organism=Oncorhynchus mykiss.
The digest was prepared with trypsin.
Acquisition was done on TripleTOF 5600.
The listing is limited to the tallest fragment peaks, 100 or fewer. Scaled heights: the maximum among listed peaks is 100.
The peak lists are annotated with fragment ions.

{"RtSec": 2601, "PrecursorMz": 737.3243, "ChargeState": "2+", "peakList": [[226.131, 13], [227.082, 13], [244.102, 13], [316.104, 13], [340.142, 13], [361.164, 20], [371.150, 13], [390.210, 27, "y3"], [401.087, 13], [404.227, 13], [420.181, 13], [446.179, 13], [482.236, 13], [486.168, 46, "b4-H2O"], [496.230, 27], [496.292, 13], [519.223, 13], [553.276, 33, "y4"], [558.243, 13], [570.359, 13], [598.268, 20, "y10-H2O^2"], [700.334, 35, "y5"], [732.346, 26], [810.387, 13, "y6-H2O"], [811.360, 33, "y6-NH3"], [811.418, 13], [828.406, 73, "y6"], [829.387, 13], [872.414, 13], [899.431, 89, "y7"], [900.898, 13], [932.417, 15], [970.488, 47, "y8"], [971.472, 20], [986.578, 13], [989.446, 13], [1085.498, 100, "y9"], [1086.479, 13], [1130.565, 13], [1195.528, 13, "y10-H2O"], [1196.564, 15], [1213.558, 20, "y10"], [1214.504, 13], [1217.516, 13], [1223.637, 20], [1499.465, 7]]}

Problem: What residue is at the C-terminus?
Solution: Arginine, i.e. R.

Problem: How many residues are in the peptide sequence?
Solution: 12 residues.

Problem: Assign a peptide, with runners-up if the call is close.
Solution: EMQDAAQFYTNR (confidence 0.99)

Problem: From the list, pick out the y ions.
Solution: y3, y4, y5, y6, y7, y8, y9 and y10.

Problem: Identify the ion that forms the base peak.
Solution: The peak at m/z 1085.498 is the ion y9, which here means the last 9 residues (DAAQFYTNR), charge 1+.